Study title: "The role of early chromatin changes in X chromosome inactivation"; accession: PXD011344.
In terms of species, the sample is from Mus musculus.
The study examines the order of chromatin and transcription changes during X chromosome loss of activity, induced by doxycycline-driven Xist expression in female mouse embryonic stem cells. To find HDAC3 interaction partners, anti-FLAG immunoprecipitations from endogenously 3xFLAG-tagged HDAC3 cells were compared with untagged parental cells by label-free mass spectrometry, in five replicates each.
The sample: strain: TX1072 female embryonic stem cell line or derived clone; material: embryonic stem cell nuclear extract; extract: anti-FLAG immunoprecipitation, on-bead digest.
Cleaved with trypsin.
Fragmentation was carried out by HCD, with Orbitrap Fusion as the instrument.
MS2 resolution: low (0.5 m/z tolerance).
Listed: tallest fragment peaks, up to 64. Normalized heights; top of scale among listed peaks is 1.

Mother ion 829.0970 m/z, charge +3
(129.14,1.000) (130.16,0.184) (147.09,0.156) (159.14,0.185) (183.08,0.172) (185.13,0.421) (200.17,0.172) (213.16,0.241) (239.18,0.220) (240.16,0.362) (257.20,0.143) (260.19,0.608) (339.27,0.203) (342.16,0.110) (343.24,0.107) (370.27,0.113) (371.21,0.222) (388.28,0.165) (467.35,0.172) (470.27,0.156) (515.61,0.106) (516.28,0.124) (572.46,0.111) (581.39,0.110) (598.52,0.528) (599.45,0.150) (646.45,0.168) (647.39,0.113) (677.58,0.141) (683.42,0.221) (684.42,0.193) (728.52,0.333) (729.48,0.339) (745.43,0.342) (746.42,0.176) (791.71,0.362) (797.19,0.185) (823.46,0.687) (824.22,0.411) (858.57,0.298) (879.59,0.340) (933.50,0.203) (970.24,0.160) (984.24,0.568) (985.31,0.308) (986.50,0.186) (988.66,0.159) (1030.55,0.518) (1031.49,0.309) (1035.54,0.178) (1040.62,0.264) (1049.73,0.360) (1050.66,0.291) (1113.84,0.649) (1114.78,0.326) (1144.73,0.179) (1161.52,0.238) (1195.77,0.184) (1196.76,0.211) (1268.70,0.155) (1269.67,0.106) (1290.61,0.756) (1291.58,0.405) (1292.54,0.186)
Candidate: TLDRSGDLGDMEPLKGAPLMQKI (90%)
Mods: none
Molecular formula: C106H181N29O35S2
Calculated monoisotopic mass: 2484.2716 Da
Intensity explained: 46%
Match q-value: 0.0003
Residues the ladder does not order: T1-D7, G9-D10, P13-A17, P18-L19, K22-I23
Peaks accounted for: 1290.61 (b12) | 823.46 (parent-H2O+++) | 1113.84 (b21++) | 260.19 (y2) | 984.24 (b19++) | 598.52 (y11++) | 1030.55 (b10) | 1291.58 (b12 13C) | 1049.73 (b20++) | 745.43 (b7) | 729.48 (y6) | 728.52 (y13++) | 1031.49 (b10 13C) | 858.57 (b8) | 1040.62 (b20-H2O++) | 1161.52 (b11) | 1195.77 (y11) | 746.42 (b7 13C) | 388.28 (y3) | 370.27 (y3-H2O) | 572.46 (b11-H2O++) | 581.39 (b11++ or y16+++)